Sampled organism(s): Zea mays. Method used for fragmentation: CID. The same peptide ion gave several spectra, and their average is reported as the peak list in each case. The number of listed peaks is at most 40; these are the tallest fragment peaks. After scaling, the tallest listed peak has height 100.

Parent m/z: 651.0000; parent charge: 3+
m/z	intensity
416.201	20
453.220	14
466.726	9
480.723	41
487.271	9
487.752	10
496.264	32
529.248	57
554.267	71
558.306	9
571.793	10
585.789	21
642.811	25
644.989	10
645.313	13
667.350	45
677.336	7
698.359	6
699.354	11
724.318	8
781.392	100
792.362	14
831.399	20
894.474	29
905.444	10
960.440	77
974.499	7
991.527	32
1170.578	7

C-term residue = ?
That is arginine (R).

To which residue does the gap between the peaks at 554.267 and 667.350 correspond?
Taking the difference yields 113.083, in agreement with leucine or isoleucine (L/I), residue mass 113.084.

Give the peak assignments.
{"b_8(2+)": 416.201, "y_3": 453.220, "b_9(2+)": 480.723, "b_4": 487.271, "y_8-17(2+)": 487.752, "y_8(2+)": 496.264, "b_10(2+)": 529.248, "y_4": 554.267, "b_5": 558.306, "b_11(2+)": 585.789, "b_12(2+)": 642.811, "parent-18(3+)": 644.989, "parent-17(3+)": 645.313, "y_5": 667.350, "b_7-18": 698.359, "b_13(2+)": 699.354, "y_6": 781.392, "b_8": 831.399, "y_7": 894.474, "b_9": 960.440, "y_8-17": 974.499, "y_8": 991.527, "b_11": 1170.578}

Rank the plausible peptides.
{"VHLHAGTDEPLNITFMR": "99%"}